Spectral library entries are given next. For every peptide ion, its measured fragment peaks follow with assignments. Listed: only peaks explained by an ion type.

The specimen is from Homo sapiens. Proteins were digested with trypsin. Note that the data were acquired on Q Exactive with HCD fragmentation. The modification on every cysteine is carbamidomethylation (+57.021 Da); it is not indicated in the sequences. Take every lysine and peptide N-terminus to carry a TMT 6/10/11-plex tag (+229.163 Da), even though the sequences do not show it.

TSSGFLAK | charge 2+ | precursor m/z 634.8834
120.081 71 [imm. F]
230.170 1000 [tag ion]
303.223 102 [a1+]
331.218 195 [b1+]
376.275 420 [y1+]
418.250 90 [b2+]
447.312 248 [y2+]
477.288 31 [a3+]
505.281 93 [b3+]
560.397 178 [y3+]
562.304 159 [b4+]
625.877 132 [parent-H2O++]
681.378 169 [a5+]
707.466 67 [y4+]
709.371 346 [b5+]
764.486 124 [y5+]
794.461 77 [a6+]
822.456 252 [b6+]
851.519 105 [y6+]
893.492 161 [b7+]
938.549 151 [y7+]
Confidence: 99%

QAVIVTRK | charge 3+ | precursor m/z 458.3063
230.170 1000 [tag ion]
308.702 34 [y3-NH3++]
358.229 239 [b1+]
376.276 252 [y1+]
401.271 81 [a2+]
429.266 474 [b2+]
499.322 32 [b7++]
500.341 42 [a3+]
515.351 116 [y2-NH3+]
528.335 669 [b3+]
616.398 307 [y3-NH3+]
641.418 442 [b4+]
715.465 151 [y4-NH3+]
740.486 92 [b5+]
828.550 93 [y5-NH3+]
845.580 77 [y5+]
927.623 34 [y6-NH3+]
1015.681 40 [y7+]
Confidence: 99%

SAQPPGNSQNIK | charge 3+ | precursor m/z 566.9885
216.098 18 [internal-SQ]
230.170 350 [tag ion]
252.134 23 [internal-PPG]
269.125 38 [internal-PGN]
317.203 104 [b1+]
356.156 22 [internal-PGNS]
360.244 81 [a2+]
366.177 108 [internal-PPGN]
376.275 553 [y1+]
388.239 254 [b2+]
453.210 63 [internal-PPGNS]
488.303 205 [a3+]
489.359 165 [y2+]
499.272 55 [b3-NH3+]
516.298 1000 [b3+]
543.806 18 [y8++]
583.821 22 [y9-NH3++]
592.334 56 [y9++]
603.403 255 [y3+]
613.350 22 [b4+]
714.434 63 [y4-NH3+]
767.424 25 [b6+]
818.496 49 [y5+]
881.469 23 [b7+]
Confidence: 99%

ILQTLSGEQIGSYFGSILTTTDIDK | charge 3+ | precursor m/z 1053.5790
120.081 91 [imm. F]
136.076 222 [imm. Y]
187.071 104 [internal-GE]
230.170 490 [tag ion]
274.103 103 [internal-SGE]
343.254 130 [b1+]
376.276 1000 [y1+]
402.162 115 [internal-SGEQ]
456.338 160 [b2+]
491.303 359 [y2+]
584.397 264 [b3+]
604.388 362 [y3+]
685.445 286 [b4+]
719.414 242 [y4+]
780.519 100 [b5-H2O+]
798.529 545 [b5+]
820.462 240 [y5+]
885.561 354 [b6+]
921.510 238 [y6+]
942.583 156 [b7+]
1022.557 339 [y7+]
1071.626 417 [b8+]
1135.641 394 [y8+]
1199.684 531 [b9+]
1312.767 183 [b10+]
1369.784 82 [b11+]
1392.776 104 [y11+]
1438.814 111 [b12-H2O+]
1456.824 75 [b12+]
Confidence: 99%

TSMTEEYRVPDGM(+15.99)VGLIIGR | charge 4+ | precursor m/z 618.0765
136.076 348 [imm. Y]
175.119 510 [y1+]
215.114 243 [y2-NH3+]
230.170 681 [tag ion]
232.140 326 [y2+]
328.198 227 [y3-NH3+]
345.225 910 [y3+]
418.250 354 [b2+]
458.309 1000 [y4+]
549.290 297 [b3+]
571.394 480 [y5+]
602.073 359 [parent-CH4SO++++]
602.324 558 [parent-CH4SO++++ isotope]
614.298 395 [b8++]
622.344 186 [a4+]
628.415 823 [y6+]
650.339 266 [b4+]
769.872 705 [b11++]
779.380 345 [b5+]
798.383 677 [b12++]
908.424 398 [b6+]
Confidence: 90%